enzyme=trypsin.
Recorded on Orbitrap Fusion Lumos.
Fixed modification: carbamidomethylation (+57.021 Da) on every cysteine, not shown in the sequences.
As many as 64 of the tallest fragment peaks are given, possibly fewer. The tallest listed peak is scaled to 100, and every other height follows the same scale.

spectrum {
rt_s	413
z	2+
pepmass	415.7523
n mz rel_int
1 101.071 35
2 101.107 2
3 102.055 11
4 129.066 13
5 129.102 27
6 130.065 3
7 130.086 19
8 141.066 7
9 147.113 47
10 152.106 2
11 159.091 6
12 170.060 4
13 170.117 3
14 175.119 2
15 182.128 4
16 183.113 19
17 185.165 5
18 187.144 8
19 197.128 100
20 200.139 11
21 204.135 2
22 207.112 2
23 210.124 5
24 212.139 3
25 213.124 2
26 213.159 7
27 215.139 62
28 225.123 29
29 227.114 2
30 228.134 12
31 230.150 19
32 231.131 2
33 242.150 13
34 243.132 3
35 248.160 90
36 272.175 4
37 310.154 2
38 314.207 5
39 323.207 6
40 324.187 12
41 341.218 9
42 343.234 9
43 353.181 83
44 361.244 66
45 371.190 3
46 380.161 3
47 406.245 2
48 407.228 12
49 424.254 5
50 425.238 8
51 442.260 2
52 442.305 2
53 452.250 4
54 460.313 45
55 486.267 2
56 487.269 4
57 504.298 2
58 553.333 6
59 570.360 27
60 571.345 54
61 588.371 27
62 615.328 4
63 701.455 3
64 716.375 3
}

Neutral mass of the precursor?
M = (m/z − 1.00728) × 2 = 829.490 Da.

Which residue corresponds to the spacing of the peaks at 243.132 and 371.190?
The difference is 128.058, which corresponds to glutamine (Q), residue mass 128.059.

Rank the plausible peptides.
ELQVLTK - secure

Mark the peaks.
147.113 y1; 248.160 y2; 361.244 y3; 460.313 y4; 588.371 y5; 701.455 y6; 243.132 b2; 371.190 b3; 129.102 y1-H2O; 130.086 y1-NH3; 230.150 y2-H2O; 231.131 y2-NH3; 343.234 y3-H2O; 442.305 y4-H2O; 570.360 y5-H2O; 571.345 y5-NH3; 225.123 b2-H2O; 353.181 b3-H2O; 452.250 b4-H2O; 102.055 a1; 215.139 a2; 185.165 int(VL-CO); 200.139 int(QV-CO); 213.159 int(VL); 228.134 int(QV); 242.150 int(LQ); 314.207 int(VLT); 341.218 int(LQV); 101.071 Q immonium; 101.107 K immonium